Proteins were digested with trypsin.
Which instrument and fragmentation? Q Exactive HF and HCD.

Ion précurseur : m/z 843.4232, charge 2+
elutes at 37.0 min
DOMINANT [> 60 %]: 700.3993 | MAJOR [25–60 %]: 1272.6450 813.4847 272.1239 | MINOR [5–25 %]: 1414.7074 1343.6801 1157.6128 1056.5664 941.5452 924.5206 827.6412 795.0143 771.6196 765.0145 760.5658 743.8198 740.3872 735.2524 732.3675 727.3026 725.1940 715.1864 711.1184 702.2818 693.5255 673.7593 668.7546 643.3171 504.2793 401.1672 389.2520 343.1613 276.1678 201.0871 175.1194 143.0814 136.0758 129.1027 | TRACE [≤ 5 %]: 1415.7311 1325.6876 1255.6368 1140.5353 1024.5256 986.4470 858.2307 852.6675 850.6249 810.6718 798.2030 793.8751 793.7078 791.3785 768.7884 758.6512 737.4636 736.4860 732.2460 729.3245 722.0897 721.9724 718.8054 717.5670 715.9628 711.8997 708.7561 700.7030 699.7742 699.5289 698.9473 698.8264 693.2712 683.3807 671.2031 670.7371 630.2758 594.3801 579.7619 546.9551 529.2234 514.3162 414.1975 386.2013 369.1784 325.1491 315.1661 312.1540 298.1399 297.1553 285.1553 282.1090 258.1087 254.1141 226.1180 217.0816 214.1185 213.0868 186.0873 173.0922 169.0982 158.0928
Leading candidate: AAEAADTDQLPVDITR [0.99]
Modifications: none
Molecular formula: C70H116N20O28
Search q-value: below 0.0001
Neutral mass: 1684.832 Da
What each peak is: 143.0814 b2; 158.0928 y1-17; 173.0922 int. AE-28; 175.1194 y1; 201.0871 int. AE; 217.0816 int. DT; 254.1141 b3-18; 258.1087 int. AAD; 272.1239 b3; 276.1678 y2; 312.1540 int. PVD; 315.1661 a4; 325.1491 b4-18; 343.1613 b4; 386.2013 a5; 389.2520 y3; 414.1975 b5; 504.2793 y4; 529.2234 b6; 630.2758 b7; 683.3807 y6-17; 700.3993 y6; 813.4847 y7; 924.5206 y8-17; 941.5452 y8; 986.4470 b10; 1056.5664 y9; 1157.6128 y10; 1255.6368 y11-17; 1272.6450 y11; 1325.6876 y12-18; 1343.6801 y12; 1414.7074 y13